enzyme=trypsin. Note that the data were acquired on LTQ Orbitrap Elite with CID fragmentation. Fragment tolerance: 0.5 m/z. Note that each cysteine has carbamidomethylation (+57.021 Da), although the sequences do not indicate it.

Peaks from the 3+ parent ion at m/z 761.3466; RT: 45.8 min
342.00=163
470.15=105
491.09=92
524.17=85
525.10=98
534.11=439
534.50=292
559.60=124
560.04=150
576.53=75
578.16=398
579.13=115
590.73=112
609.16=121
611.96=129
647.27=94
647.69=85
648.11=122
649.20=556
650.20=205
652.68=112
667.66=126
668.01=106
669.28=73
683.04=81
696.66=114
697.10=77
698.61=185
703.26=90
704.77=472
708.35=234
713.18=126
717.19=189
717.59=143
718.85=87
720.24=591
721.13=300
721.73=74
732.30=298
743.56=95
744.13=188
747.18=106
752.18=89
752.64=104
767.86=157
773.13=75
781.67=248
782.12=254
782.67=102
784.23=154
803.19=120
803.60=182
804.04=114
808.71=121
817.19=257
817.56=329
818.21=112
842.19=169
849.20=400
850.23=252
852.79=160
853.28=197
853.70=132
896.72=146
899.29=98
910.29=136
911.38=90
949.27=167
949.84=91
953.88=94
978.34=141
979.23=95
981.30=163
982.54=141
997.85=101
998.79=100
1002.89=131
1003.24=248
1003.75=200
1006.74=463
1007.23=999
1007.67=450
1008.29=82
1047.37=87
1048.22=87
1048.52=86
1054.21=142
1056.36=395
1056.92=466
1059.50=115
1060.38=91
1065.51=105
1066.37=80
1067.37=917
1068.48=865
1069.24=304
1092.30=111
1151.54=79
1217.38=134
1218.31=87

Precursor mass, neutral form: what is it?
The m/z less the proton mass (1.00728), all multiplied by 3, is 2281.018 Da.

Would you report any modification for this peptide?
No, there is none to report.

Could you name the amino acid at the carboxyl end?
K, lysine.

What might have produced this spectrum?
VAVNGERDPDYSEEAASDVMK
Estimated probability: 98%
Alternative assignments: none in contention

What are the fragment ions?
1007.23 = y18^2 | 704.77 = y19^3 | 1056.92 = y19^2 | 534.11 = y10^2 | 1002.89 = b19^2 | 949.84 = y17^2 | 703.26 = y7-H2O | 721.73 = y13^2